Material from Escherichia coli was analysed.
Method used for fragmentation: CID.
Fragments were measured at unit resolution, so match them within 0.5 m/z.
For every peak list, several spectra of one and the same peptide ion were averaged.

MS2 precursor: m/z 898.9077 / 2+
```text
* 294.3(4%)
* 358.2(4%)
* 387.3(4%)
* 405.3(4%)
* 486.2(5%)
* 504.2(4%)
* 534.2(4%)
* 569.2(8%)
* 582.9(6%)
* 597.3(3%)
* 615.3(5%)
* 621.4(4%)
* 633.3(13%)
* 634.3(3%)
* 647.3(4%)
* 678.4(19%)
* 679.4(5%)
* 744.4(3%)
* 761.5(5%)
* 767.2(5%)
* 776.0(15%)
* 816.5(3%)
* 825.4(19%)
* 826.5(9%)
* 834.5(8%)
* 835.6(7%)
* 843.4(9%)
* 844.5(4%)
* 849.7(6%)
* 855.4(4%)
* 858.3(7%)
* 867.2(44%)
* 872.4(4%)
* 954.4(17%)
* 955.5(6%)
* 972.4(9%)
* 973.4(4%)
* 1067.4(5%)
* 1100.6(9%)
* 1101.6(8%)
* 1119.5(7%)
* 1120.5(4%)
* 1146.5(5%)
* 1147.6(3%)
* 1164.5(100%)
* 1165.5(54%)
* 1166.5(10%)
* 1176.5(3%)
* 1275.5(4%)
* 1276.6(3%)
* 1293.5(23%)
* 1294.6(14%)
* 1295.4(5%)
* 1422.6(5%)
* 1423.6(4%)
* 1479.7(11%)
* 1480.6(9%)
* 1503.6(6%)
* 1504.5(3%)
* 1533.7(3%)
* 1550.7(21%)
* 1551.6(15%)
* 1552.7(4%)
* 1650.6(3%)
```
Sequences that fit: {"VM(ox)AGEEPLEM(ox)GPTEFK": "99%"}
Calculated mass: 1795.8008 Da
Share of listed intensity explained: 75%
Protein: Phosphate regulon transcriptional regulatory protein PhoB (phoB, P0AFJ5)
Residues: 146-161
Organism: Escherichia coli
Order taken from the database: V1-M2, P12-E14
Explained peaks:
mz,ion
294.3,y2
621.4,y5
678.4,y6
825.4,y7
954.4,y8
1067.4,y9
534.2,y9²⁺
1164.5,y10
582.9,y10²⁺
1293.5,y11
647.3,y11²⁺
1422.6,y12
1479.7,y13
1550.7,y14
776.0,y14²⁺
504.2,b5
633.3,b6
843.4,b8
972.4,b9
1119.5,b10
1176.5,b11
1503.6,b14
1650.6,b15
405.3,y3-H2O
1146.5,y10-H2O
1533.7,y14-NH3
358.2,b4-NH3
486.2,b5-H2O
615.3,b6-H2O
634.3,b6+i
679.4,y6+i
826.5,y7+i
844.5,b8+i
955.5,y8+i
973.4,b9+i
1120.5,b10+i
1165.5,y10+i
1294.6,y11+i
1423.6,y12+i
1480.6,y13+i
1504.5,b14+i
1551.6,y14+i